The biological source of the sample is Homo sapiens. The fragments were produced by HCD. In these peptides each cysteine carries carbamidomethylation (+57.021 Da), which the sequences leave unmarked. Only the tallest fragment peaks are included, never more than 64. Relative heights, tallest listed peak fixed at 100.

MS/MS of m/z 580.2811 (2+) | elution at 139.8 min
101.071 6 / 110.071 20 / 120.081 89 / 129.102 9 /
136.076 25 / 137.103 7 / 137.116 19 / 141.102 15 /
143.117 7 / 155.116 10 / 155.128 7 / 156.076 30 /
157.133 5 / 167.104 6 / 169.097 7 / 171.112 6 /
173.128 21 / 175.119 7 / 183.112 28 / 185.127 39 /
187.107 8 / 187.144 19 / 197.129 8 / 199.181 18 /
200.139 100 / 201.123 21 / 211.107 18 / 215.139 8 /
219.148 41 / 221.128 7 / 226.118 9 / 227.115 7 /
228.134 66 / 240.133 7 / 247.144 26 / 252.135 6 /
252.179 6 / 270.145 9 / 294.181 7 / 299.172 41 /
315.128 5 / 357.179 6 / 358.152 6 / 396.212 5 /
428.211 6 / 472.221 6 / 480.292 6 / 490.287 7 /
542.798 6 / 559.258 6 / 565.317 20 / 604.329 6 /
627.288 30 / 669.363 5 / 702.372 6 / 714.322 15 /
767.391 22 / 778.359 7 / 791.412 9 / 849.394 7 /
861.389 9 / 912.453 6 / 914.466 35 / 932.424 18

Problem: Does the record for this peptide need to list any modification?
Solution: Negative.

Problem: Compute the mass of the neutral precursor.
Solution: 1158.548 Da, the result of (m/z minus 1.00728) times 2.

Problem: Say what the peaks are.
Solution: 156.076 [y1+], 227.115 [y2+], 358.152 [y3+], 627.288 [y6+], 714.322 [y7+], 861.389 [y8+], 932.424 [y9+], 228.134 [b2+], 299.172 [b3+], 211.107 [b2-NH3+], 200.139 [a2+], 141.102 [int(PA-CO)], 157.133 [int(LA-CO)], 169.097 [int(PA)], 185.127 [int(LA)], 252.135 [int(PAT-H2O)], 270.145 [int(PAT)], 357.179 [int(SPAT)], 472.221 [int(PATMA)], 110.071 [immonium H], 120.081 [immonium F]

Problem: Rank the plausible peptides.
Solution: NLAFSPATMAH (99%)

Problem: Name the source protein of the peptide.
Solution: E3 ubiquitin-protein ligase RNF213 (RNF213, Q63HN8), residues 4467 to 4477.

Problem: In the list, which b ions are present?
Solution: b2 and b3.

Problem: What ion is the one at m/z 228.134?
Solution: The peak at m/z 228.134 belongs to b2+, i.e. the first 2 residues (NL), charge 1+.

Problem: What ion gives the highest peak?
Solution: The peak at m/z 200.139 is a2+: the first 2 residues (NL), charge 1+, minus CO.